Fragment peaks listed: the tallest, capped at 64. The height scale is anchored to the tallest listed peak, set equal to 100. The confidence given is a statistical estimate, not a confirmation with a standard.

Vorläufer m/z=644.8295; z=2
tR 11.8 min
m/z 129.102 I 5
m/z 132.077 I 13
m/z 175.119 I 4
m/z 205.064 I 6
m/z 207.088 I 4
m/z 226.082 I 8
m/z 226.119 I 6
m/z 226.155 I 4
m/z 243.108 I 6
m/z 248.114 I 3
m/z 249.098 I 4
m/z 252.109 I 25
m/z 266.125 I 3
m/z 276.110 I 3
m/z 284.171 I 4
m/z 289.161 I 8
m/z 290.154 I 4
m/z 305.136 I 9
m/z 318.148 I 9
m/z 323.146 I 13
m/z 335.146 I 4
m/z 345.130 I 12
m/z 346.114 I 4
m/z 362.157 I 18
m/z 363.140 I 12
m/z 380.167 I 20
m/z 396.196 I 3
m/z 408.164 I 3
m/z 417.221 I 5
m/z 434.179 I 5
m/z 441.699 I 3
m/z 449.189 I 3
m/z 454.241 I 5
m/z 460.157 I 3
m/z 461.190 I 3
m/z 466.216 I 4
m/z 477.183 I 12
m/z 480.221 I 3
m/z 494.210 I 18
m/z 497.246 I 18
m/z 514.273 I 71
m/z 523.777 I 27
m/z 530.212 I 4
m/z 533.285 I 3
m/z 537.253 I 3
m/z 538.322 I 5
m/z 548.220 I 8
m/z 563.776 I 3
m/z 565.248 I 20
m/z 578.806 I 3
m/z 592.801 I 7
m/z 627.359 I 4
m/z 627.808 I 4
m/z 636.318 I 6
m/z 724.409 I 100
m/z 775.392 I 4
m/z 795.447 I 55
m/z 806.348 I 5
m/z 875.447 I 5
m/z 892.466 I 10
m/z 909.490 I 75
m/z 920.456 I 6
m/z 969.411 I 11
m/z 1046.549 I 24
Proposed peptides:
  NQHNAPIPQGGR | high
Elemental formula: C53H85N21O17
Error: +0.9 ppm
Share of listed intensity explained: 76%
Bonds covered: 9 of 11
Protein: Protein transport protein Sec23A (SEC23A, Q15436)
Residues: 465-476
Precursor neutral mass: 1287.644 Da
Order not fixed by the main ion series: N1-Q2
Ions assigned: 175.119 y1, 289.161 y3, 417.221 y4, 514.273 y5, 627.359 y6, 724.409 y7, 795.447 y8, 909.490 y9, 1046.549 y10, 523.777 y10²⁺, 243.108 b2, 380.167 b3, 494.210 b4, 565.248 b5, 497.246 y5-NH3, 892.466 y9-NH3, 226.082 b2-NH3, 362.157 b3-H2O, 363.140 b3-NH3, 477.183 b4-NH3, 548.220 b5-NH3, 466.216 a4, 537.253 a5, 636.318 precursor-NH3²⁺, 226.119 internal PQ, 252.109 internal HN, 266.125 internal QH, 323.146 internal HNA

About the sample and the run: Sample source (organism): Homo sapiens. Acquired with HCD fragmentation.